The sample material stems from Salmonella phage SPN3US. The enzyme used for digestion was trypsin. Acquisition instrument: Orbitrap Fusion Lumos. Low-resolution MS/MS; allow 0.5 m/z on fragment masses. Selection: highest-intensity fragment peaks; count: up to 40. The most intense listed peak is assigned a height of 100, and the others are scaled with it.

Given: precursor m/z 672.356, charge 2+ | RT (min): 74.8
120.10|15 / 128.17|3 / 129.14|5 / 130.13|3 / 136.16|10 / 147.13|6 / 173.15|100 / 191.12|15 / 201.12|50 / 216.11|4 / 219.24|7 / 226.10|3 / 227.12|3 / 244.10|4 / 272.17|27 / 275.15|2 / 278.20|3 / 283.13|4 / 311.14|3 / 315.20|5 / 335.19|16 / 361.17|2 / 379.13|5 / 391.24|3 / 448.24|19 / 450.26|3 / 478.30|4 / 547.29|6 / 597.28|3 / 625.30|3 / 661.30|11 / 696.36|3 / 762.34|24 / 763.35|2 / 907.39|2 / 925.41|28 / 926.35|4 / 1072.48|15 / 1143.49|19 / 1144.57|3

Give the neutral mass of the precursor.
1342.697 Da, calculated as (m/z − 1.00728) × 2.

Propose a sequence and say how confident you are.
SIAFYTNVLGMK
Confidence: near certain, 99%

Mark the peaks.
120.10 [immonium F], 129.14 [y1-H2O], 136.16 [immonium Y], 147.13 [y1], 173.15 [a2], 201.12 [b2], 244.10 [a3], 272.17 [b3], 278.20 [y2], 335.19 [y3], 391.24 [a4], 448.24 [y4], 547.29 [y5], 661.30 [y6], 762.34 [y7], 763.35 [y7 isotope], 907.39 [y8-H2O], 925.41 [y8], 926.35 [y8 isotope], 1072.48 [y9], 1143.49 [y10], 1144.57 [y10 isotope]